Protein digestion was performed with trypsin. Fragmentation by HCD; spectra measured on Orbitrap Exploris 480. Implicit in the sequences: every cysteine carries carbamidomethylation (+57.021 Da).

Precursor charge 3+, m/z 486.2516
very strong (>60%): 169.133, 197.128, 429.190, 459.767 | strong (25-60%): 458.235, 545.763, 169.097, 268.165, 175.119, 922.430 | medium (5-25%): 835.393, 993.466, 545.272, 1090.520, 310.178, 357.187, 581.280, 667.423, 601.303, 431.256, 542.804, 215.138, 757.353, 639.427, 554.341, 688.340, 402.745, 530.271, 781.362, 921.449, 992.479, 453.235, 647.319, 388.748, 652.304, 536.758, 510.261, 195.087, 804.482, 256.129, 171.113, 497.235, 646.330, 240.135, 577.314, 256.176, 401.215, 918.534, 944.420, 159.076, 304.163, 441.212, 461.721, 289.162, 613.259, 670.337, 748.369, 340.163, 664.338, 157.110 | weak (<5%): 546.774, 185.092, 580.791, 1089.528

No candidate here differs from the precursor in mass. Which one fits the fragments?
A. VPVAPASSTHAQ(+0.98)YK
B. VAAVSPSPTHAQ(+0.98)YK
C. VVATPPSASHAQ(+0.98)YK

VPVAPASSTHAQ(+0.98)YK, labeled A. Matched fragment ions of the b and y series: 13 for A, 5 for B and 3 for C.

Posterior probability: 0.98
Fragment matches:
mz,ion
169.133,a2
197.128,b2
240.135,internal APA
256.129,internal PAS
268.165,internal PVA
310.178,y2
461.721,y8^2
497.235,y9^2
510.261,y4
536.758,y10-H2O^2
545.763,y10^2
581.280,y11^2
647.319,y5
670.337,y13-H2O^2
748.369,y6
835.393,y7
922.430,y8
993.466,y9
1090.520,y10